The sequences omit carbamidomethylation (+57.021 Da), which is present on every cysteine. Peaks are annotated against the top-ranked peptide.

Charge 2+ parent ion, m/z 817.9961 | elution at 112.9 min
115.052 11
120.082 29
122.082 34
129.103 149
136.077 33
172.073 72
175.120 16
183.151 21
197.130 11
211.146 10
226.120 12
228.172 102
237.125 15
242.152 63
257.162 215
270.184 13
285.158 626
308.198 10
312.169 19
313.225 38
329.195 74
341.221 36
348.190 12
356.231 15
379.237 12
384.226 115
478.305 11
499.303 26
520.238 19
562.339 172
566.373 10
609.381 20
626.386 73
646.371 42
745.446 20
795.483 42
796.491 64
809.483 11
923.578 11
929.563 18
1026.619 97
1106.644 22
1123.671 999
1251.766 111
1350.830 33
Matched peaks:
  175.120 y1+
  329.195 y3+
  499.303 y5+
  646.371 y6+
  745.446 y7+
  929.563 y9+
  1026.619 y10+
  1123.671 y11+
  562.339 y11++
  1251.766 y12+
  626.386 y12++
  1350.830 y13+
  115.052 b1+
  172.073 b2+
  285.158 b3+
  384.226 b4+
  609.381 b6+
  312.169 y3-NH3+
  1106.644 y11-NH3+
  257.162 a3+
  356.231 a4+
  809.483 precursor-NH3++
  183.151 PL-CO internal
  211.146 PL internal
  228.172 VK internal
  270.184 GLV internal
  308.198 PPL internal
  379.237 PPLA internal
  478.305 PPLAV internal
  120.082 imm(F)
Ranked matches: {"(+43.01)-AGLVKPPLAVFGIPGR": 0.90}
Mods: carbamylation on the N-terminus
Chemical formula: C77H127N21O18
Monoisotopic mass: 1633.9668 Da
Protein: Oligomycin sensitivity conferral protein (A0A4D5RNJ0)
Residues: 22-37
Measured neutral mass: 1633.978 Da

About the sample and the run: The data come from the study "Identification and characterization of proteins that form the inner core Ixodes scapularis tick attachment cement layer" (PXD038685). The study's record names Ixodes scapularis and Oryctolagus cuniculus. Sample conditions: extract: urea protein extract, trypsin digest. Proteolytic enzyme: trypsin. Run on Q Exactive HF.